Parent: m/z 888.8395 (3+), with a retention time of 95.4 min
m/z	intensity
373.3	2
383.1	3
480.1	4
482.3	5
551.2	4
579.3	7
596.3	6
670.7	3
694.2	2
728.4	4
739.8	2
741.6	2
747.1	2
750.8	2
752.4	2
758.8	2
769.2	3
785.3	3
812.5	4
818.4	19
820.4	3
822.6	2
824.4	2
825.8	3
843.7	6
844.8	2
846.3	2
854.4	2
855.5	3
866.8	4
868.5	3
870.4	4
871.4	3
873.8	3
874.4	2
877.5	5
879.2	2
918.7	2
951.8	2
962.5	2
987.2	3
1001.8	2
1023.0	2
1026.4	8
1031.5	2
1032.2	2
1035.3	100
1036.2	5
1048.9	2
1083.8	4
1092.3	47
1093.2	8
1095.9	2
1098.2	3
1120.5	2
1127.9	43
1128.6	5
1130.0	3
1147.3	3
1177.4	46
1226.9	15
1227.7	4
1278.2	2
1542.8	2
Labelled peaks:
373.3: y3
843.7: y15++
1035.3: y19++
1092.3: y20++
1127.9: y21++
1177.4: y22++
1226.9: y23++
818.4: y23+++
482.3: b5
596.3: b6
579.3: b6-NH3
Proposed peptide: VLVVANPANTNALILKEYAPSIPEK (prob. 99%)
Molecular formula: C122H202N30O36
Theoretical neutral mass: 2663.4898 Da
Precursor error: +2.6 ppm
Share of listed intensity explained: 66%
From protein: Malate dehydrogenase (KIW84_063608, A0A9D5A7Y5)
Residues: 127-151
Residues the ladder does not order: V1-L2, P7-T10, N11-I22, P23-K25

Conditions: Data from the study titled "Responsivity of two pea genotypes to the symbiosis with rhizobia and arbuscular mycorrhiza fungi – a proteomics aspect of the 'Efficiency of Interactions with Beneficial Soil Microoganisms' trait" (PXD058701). Origin (species): Lathyrus oleraceus. enzyme=trypsin. Instrument and fragmentation method: LTQ Orbitrap, CID. Fragment masses are of low resolution, good to about 0.5 m/z.